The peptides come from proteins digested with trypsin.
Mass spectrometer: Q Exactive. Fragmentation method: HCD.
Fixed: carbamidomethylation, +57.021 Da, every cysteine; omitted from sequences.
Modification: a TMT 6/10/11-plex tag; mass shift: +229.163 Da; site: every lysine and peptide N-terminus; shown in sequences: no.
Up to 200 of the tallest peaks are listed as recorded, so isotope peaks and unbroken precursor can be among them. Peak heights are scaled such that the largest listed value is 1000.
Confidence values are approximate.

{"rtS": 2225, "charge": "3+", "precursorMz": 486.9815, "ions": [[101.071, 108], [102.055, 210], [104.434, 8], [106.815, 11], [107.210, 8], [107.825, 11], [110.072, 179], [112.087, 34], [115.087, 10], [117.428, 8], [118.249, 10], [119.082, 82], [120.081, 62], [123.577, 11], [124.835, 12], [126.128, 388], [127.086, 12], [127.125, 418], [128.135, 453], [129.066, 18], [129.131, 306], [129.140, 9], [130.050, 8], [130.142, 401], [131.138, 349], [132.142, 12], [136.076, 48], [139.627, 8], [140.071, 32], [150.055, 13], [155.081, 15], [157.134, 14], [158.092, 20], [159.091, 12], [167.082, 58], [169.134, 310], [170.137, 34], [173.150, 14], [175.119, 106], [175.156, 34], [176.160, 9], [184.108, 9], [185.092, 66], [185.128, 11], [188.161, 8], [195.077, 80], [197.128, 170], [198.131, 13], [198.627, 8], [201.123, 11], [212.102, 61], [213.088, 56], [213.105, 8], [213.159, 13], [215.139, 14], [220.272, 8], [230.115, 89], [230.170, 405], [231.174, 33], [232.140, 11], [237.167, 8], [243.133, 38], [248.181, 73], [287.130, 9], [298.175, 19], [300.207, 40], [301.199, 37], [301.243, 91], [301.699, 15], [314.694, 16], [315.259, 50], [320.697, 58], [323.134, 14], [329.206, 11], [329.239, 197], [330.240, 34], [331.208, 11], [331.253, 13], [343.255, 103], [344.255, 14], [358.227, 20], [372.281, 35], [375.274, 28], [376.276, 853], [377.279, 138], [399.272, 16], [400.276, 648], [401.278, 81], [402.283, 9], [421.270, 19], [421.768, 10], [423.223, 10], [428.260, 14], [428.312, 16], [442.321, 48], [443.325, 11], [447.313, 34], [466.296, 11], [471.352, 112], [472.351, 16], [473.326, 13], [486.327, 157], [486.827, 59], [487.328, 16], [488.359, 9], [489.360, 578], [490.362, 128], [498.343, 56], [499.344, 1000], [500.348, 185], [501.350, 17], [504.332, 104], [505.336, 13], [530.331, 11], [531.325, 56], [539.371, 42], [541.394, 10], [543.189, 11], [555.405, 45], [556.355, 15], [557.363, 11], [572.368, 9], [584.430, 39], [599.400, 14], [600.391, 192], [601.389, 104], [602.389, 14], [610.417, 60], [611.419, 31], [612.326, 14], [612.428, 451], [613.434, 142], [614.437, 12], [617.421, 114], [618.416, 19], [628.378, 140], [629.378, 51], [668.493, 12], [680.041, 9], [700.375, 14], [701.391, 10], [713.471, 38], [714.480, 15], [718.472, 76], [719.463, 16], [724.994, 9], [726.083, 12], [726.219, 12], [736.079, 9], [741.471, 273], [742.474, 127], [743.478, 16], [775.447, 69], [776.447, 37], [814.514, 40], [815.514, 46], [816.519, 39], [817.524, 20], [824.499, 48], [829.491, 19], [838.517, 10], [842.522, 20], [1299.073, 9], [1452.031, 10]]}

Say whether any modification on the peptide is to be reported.
No reportable modification.

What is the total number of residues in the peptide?
Length: 9 residues.

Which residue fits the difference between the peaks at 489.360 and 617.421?
The gap equals 128.061 and corresponds to glutamine (Q), which has a residue mass of 128.059.

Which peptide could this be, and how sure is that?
{"VAVLETQLK": "99%"}

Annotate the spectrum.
[(101.071, "imm. Q"), (102.055, "imm. E"), (126.128, "reporter"), (127.125, "reporter"), (128.135, "reporter"), (129.131, "reporter"), (129.140, "reporter"), (130.142, "reporter"), (131.138, "reporter"), (132.142, "reporter 13C"), (212.102, "internal TQ-H2O"), (213.105, "internal TQ-H2O 13C"), (213.159, "internal VL"), (215.139, "internal LE-CO"), (230.115, "internal TQ"), (230.170, "whole tag"), (231.174, "whole tag 13C"), (243.133, "internal LE"), (301.243, "a1"), (329.239, "b1"), (330.240, "b1 13C"), (372.281, "a2"), (376.276, "y1"), (377.279, "y1 13C"), (400.276, "b2"), (401.278, "b2 13C"), (402.283, "b2 13C2"), (471.352, "a3"), (472.351, "a3 13C"), (489.360, "y2"), (490.362, "y2 13C"), (499.344, "b3"), (500.348, "b3 13C"), (501.350, "b3 13C2"), (530.331, "y7 2+"), (584.430, "a4"), (600.391, "y3-NH3"), (612.428, "b4"), (613.434, "b4 13C"), (614.437, "b4 13C2"), (617.421, "y3"), (718.472, "y4"), (741.471, "b5"), (742.474, "b5 13C"), (743.478, "b5 13C2"), (829.491, "y5-H2O"), (842.522, "b6")]

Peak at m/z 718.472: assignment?
m/z 718.472 is assigned as y4, that is, the last 4 residues (TQLK), charge 1+.

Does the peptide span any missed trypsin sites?
No site was missed.

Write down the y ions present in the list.
y1, y2, y3, y4 and y7.